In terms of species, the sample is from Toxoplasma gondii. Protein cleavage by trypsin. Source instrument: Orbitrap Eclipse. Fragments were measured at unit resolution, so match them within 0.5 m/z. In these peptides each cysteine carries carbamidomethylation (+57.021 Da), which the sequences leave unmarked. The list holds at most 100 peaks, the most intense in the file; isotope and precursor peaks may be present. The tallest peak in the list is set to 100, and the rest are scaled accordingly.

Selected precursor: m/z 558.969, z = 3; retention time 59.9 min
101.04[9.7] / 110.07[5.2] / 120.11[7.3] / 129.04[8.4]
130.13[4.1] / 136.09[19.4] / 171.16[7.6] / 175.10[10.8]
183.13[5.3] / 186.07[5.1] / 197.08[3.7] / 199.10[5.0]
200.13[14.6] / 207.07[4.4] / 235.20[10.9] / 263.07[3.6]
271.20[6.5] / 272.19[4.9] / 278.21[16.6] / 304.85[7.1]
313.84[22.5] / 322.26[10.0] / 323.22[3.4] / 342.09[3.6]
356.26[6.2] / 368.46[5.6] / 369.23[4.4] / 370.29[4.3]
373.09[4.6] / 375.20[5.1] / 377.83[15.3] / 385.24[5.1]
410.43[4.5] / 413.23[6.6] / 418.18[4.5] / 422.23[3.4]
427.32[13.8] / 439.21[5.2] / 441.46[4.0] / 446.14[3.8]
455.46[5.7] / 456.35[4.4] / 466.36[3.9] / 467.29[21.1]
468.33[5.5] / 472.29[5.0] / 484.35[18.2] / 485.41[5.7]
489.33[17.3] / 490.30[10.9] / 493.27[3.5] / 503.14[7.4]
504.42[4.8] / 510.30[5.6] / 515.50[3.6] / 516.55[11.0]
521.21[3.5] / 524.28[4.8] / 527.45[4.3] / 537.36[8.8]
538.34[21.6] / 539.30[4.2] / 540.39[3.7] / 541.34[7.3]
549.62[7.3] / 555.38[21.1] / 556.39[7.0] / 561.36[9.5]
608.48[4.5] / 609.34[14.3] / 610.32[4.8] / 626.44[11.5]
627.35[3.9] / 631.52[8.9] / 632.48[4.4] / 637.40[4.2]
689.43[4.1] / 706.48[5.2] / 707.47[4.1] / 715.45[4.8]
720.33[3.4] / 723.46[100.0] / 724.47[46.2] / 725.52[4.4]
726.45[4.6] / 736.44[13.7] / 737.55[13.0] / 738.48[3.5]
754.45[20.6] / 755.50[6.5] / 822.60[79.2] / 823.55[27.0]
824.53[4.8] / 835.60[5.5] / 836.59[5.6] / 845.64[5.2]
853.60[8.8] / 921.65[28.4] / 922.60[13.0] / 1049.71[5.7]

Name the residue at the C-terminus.
R, that is, arginine.

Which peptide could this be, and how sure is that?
{"QAANVAAQVVYANSLR": 0.99}

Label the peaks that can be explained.
immonium Y (136.09), y1+ (175.10), b2-NH3+ (183.13), b2+ (200.13), b3+ (271.20), b6++ (278.21), b7++ (313.84), b8++ (377.83), b4+ (385.24), b9++ (427.32), b5-H2O+ (466.36), b5-NH3+ (467.29), b5-NH3+ iso1 (468.33), y4-NH3+ (472.29), b5+ (484.35), b5+ iso1 (485.41), y4+ (489.33), y9-H2O++ (516.55), b6-H2O+ (537.36), b6-NH3+ (538.34), b6-NH3+ iso1 (539.30), b6+ (555.38), b6+ iso1 (556.39), b7-NH3+ (609.34), b7-NH3+ iso1 (610.32), b7+ (626.44), b7+ iso1 (627.35), y6-NH3+ (706.48), y6+ (723.46), y6+ iso1 (724.47), b8-H2O+ (736.44), b8+ (754.45), b8+ iso1 (755.50), y7+ (822.60), y7+ iso1 (823.55), b9+ (853.60), y8+ (921.65), y8+ iso1 (922.60), y9+ (1049.71)

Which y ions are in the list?
y1, y4, y6, y7, y8 and y9.

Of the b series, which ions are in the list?
b2, b3, b4, b5, b6, b7, b8 and b9.